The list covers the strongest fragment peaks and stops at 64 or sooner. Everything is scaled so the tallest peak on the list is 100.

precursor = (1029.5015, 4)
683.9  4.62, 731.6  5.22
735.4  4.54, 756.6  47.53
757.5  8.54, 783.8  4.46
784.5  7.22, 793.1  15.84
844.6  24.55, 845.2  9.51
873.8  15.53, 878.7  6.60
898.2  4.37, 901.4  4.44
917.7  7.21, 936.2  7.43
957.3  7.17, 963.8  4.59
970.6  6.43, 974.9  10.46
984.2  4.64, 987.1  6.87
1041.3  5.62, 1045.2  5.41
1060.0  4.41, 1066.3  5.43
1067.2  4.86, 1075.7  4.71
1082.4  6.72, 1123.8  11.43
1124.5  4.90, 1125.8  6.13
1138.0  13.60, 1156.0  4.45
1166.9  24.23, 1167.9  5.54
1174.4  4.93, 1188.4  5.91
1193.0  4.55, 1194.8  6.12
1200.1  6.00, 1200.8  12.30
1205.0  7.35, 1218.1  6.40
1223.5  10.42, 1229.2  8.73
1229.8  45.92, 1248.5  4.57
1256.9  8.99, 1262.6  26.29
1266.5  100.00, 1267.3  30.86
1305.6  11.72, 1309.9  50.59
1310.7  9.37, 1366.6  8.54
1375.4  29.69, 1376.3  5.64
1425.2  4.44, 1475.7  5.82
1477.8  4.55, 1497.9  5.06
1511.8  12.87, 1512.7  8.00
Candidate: TTQVSTSPAHGVTVMSPSTDIFDMIPFSPISHQSPTSAR, probability 0.90
Chemical formula: C178H280N48O60S2 | Calculated mass: 4113.9776 Da | Matched intensity: 48% | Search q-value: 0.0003 | Protein: PTB domain-containing engulfment adapter protein 1 (Gulp1, Q8K2A1) | Residues: 196-234 | Taxon: Mus musculus | Neutral mass: 4113.977 Da | Order not shown by the fragments: T1-Q3, V4-V14, P17-T19, D20-I25, P26-I30, S31-R39
Assigned peaks: {"y14++": 756.6, "b16++": 793.1, "y23+++": 844.6, "y9": 970.6, "y20++": 1123.8, "y33+++ or b33+++": 1166.9, "y36+++": 1262.6, "y23++": 1266.5, "y24++": 1309.9, "b14": 1366.6, "y25++": 1375.4, "b15": 1497.9, "y14": 1511.8, "y14 iso1": 1512.7}

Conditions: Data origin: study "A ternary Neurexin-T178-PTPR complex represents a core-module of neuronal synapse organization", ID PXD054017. Species listed for the study: Mus musculus and Rattus norvegicus. Proteins were cut into peptides with trypsin. Tandem mass spectra were obtained by CID. The fragment scans are low resolution (about ±0.5 m/z).